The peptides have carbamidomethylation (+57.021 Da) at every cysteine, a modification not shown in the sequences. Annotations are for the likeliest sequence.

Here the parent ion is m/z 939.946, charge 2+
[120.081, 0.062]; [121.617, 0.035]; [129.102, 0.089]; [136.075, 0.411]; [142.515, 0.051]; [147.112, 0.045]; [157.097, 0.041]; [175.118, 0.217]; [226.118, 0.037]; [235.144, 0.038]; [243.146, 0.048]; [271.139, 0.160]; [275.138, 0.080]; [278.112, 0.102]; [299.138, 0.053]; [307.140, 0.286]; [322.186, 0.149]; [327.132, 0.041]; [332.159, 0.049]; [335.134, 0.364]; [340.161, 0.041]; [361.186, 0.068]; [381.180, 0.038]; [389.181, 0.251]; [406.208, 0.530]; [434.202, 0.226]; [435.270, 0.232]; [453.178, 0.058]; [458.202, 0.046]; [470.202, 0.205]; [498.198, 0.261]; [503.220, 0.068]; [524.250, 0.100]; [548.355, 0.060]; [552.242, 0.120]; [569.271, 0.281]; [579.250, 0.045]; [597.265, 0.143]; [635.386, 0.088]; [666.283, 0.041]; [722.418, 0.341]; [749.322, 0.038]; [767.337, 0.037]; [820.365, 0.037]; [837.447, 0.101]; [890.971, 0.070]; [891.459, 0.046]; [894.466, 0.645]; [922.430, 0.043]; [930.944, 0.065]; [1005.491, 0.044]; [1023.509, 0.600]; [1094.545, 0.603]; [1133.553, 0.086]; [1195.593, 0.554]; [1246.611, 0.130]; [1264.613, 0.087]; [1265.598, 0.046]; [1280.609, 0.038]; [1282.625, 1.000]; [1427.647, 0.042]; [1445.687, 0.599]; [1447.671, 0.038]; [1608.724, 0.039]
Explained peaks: imm F (120.081) | a2 (129.102) | imm Y (136.075) | b2 (157.097) | y1 (175.118) | a4 (243.146) | b4 (271.139) | GGY internal (278.112) | YY-CO internal (299.138) | y2 (322.186) | YY internal (327.132) | GGGY internal (335.134) | a5 (406.208) | b5 (434.202) | y3 (435.270) | y4 (548.355) | a6 (569.271) | b6-H2O (579.250) | b6 (597.265) | y5 (635.386) | b7-H2O (666.283) | y6 (722.418) | b8-H2O (767.337) | y7 (837.447) | y8 (894.466) | precursor-H2O^2 (930.944) | y9-H2O (1005.491) | y9 (1023.509) | y10 (1094.545) | y11 (1195.593) | y12-H2O (1264.613) | y12-NH3 (1265.598) | y12 (1282.625) | y13 (1445.687)
Proposed peptides:
#1 VGGGYYSTAEGDSSILFR | 99%
Formula: C83H123N21O29; Bonds covered: 15 of 17

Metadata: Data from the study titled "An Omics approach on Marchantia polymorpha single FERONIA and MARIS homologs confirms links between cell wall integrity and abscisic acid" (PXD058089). Organism of origin: Marchantia polymorpha. The sample: run type: fraction series; material: thallus with rhizoids; pooled conditions: Tak-1, Tak-2, Mpfer-1, Mpmri-1; extract: strong cation exchange fractionation; fraction: SCX fraction 8. Proteins were cut into peptides with trypsin. Recorded with HCD fragmentation (instrument: Q Exactive Plus).